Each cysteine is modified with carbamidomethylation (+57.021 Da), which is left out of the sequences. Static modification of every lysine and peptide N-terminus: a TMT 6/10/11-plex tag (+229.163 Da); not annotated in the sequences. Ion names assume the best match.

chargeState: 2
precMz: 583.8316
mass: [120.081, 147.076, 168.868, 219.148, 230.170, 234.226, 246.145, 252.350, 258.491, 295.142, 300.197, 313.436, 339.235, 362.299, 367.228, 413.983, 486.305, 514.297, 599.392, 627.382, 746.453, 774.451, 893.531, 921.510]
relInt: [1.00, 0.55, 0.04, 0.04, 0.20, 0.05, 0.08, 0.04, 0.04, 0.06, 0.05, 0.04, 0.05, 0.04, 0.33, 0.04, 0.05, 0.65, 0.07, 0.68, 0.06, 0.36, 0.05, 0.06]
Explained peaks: {"147.076": "y1 +Q", "246.145": "y2 +V", "367.228": "b1 +H", "514.297": "b2 +F", "627.382": "b3 +I", "774.451": "b4 +F", "921.510": "b5 +F", "339.235": "a1", "486.305": "a2", "599.392": "a3", "746.453": "a4", "295.142": "FF internal", "120.081": "Imm-F", "230.170": "cleaved tag"}
Proposed peptide: HFIFFVQ - 0.98
Modifications: only the fixed ones | Theoretical neutral mass: 1165.6487 Da | Precursor mass error: -0.1 ppm | Cleavages seen: 6 of 6

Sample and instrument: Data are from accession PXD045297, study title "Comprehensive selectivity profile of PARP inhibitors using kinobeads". organism=Homo sapiens. Recorded for this sample: material: lysate mix of HEK293, K-562, HepG2 cells and placenta; method: kinobeads pull-down, TMT labelled. Proteolytic enzyme: trypsin.